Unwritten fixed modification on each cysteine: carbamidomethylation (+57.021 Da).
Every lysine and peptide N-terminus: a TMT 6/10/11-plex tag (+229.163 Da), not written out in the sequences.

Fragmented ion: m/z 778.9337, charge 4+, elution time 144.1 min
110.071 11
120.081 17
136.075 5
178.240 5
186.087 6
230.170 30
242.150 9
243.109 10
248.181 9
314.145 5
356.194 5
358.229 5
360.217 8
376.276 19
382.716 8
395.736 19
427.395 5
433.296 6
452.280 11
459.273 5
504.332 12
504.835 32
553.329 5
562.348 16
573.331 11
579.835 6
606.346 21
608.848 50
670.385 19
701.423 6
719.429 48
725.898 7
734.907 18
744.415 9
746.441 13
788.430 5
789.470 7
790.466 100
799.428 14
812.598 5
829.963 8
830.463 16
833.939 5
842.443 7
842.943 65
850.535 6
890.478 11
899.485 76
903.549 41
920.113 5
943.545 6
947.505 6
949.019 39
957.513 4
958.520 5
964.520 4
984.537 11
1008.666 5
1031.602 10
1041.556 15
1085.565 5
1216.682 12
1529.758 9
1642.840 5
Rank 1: QTFLALQNAVLSEETDDFKQK
Estimated confidence: confident, 99%
Precursor error: -0.1 ppm | Matched intensity: 71% | Bonds covered: 18 of 20 | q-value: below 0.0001 | Source protein: Secreted phosphoprotein 1 (SPP1, A0ABI7YLQ3) | Location: 52-72 | Species: Felis catus
Peaks accounted for: 120.081 Imm-F; 186.087 int. NA; 230.170 tag ion; 242.150 int. LQ; 243.109 int. QN; 314.145 int. QNA; 356.194 int. LQN; 358.229 b1; 376.276 y1; 459.273 b2; 504.332 y2; 504.835 y4++; 562.348 y5++; 606.346 b3; 670.385 y7++; 701.423 b4-H2O; 719.429 b4; 725.898 y8-H2O++; 734.907 y8++; 790.466 b5; 799.428 y9++; 833.939 y10-H2O++; 842.943 y10++; 890.478 y11-H2O++; 899.485 y11++; 903.549 b6; 949.019 y12++; 984.537 y13++; 1008.666 y4; 1031.602 b7; 1041.556 y14++; 1216.682 b9

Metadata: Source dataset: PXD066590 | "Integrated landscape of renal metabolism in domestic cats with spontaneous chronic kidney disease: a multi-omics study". The biological source of the sample is Felis catus. Experimental condition: material: kidney medulla. Digestion protease: trypsin. Note that the instrument was Orbitrap Fusion Lumos.